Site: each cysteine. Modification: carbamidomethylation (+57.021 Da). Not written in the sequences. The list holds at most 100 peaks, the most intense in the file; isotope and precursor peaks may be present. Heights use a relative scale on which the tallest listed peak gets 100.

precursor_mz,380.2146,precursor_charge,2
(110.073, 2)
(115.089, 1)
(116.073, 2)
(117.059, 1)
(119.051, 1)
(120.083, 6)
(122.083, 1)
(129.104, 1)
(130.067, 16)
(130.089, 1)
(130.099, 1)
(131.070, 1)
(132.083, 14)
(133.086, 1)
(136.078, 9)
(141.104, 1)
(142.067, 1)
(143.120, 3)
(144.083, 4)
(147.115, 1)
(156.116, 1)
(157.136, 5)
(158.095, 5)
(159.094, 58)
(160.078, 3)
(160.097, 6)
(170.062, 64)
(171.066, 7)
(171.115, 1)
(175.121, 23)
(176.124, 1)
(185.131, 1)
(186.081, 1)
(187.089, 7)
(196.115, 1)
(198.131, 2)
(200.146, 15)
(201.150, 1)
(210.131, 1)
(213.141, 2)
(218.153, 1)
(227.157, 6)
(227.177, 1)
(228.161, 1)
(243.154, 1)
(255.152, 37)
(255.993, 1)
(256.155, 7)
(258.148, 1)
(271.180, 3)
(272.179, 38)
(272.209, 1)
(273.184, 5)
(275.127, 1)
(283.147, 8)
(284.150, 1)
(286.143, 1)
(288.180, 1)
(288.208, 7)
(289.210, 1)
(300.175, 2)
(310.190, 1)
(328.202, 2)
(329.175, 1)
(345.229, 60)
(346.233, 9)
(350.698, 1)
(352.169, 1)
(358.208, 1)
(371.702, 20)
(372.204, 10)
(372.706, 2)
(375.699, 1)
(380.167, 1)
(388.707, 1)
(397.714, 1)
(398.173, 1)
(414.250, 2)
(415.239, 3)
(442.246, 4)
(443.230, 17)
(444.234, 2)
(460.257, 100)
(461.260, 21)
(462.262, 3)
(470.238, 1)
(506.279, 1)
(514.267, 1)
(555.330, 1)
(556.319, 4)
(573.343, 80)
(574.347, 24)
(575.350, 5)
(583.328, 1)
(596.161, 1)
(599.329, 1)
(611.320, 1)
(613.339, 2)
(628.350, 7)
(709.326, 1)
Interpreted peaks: 175.121 [y1], 288.208 [y2], 345.229 [y3], 460.257 [y4], 573.343 [y5], 300.175 [b2], 158.095 [y1-NH3], 271.180 [y2-NH3], 328.202 [y3-NH3], 442.246 [y4-H2O], 443.230 [y4-NH3], 555.330 [y5-H2O], 556.319 [y5-NH3], 272.179 [a2], 371.702 [p-NH3++], 143.120 [internal GI-CO], 171.115 [internal GI], 286.143 [internal LDG], 159.094 [immonium W], 160.097 [immonium W isotope], 176.124 [y1 isotope], 273.184 [a2 isotope], 289.210 [y2 isotope], 346.233 [y3 isotope], 372.204 [p-NH3++ isotope], 372.706 [p-NH3++ 2nd isotope], 444.234 [y4-NH3 isotope], 461.260 [y4 isotope], 462.262 [y4 2nd isotope], 574.347 [y5 isotope], 575.350 [y5 2nd isotope]
Top hit: WLDGIR [99%]
Modifications: none; Chemical formula: C35H54N10O9; Monoisotopic mass: 758.4075 Da; Precursor mass error: +9.4 ppm; Intensity explained: 66%; Cleavages seen: 5 of 5; Source protein: Cytochrome b-c1 complex subunit 7 (UQCRB, P14927); Residues: 13-18; Taxon: Homo sapiens

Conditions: Species: Homo sapiens. Protease for the digest: trypsin. Frag. method: HCD.